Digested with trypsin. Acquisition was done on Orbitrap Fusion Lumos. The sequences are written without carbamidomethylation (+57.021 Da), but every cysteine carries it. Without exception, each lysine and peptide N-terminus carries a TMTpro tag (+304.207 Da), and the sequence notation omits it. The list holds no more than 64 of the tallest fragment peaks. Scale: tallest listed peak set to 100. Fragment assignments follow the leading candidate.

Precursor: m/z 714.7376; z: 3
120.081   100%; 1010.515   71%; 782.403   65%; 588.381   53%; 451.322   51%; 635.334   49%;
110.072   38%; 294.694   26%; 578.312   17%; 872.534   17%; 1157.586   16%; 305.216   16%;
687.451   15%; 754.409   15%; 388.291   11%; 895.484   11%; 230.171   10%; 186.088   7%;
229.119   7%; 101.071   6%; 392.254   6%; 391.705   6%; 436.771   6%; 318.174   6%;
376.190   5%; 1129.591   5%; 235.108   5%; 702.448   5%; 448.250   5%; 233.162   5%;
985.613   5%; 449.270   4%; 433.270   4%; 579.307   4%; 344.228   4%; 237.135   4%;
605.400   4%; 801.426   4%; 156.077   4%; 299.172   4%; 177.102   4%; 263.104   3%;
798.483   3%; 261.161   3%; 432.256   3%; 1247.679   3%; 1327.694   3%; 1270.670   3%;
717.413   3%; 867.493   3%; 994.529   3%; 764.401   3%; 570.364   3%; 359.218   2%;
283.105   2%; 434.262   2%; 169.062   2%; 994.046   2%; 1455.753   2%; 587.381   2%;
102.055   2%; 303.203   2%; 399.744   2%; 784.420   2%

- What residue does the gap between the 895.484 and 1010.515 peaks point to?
  Observed difference: 115.031. Matching residue: aspartate (D). Residue mass: 115.027.

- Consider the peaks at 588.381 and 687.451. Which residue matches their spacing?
  The interval measures 99.070 and matches valine (V), residue mass 99.068.

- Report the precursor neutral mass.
  Evaluating 3 × (m/z − 1.00728) gives 2141.191 Da.

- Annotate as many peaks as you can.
  451.322 = y1; 588.381 = y2; 294.694 = y2 2+; 687.451 = y3; 344.228 = y3 2+; 872.534 = y5; 436.771 = y5 2+; 985.613 = y6; 449.270 = b2; 578.312 = b3; 635.334 = b4; 782.403 = b5; 895.484 = b6; 1010.515 = b7; 1157.586 = b8; 1270.670 = b9; 1327.694 = b10; 1455.753 = b11; 798.483 = y4-NH3; 399.744 = y4-NH3 2+; 754.409 = a5; 867.493 = a6; 1129.591 = a8; 186.088 = internal-GQ; 229.119 = internal-ID; 235.108 = internal-DF-CO; 237.135 = internal-VH; 261.161 = internal-FI; 263.104 = internal-DF; 299.172 = internal-IGQ; 376.190 = internal-FID; 101.071 = immonium Q; 102.055 = immonium E; 110.072 = immonium H; 120.081 = immonium F; 305.216 = tag ion

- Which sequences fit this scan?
  SGEGFIDFIGQVHK (confidence 0.99)

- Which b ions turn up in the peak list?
  b2, b3, b4, b5, b6, b7, b8, b9, b10 and b11.

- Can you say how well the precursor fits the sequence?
  The calculated value is m/z 714.7328, and the resulting error is +6.7 ppm.

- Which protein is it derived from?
  Receptor-type tyrosine-protein phosphatase S (Ptprs, B0V2N1), residues 1811 to 1824 (not unique: other genes encoding it, 1).

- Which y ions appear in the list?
  y1, y2, y3, y5 and y6.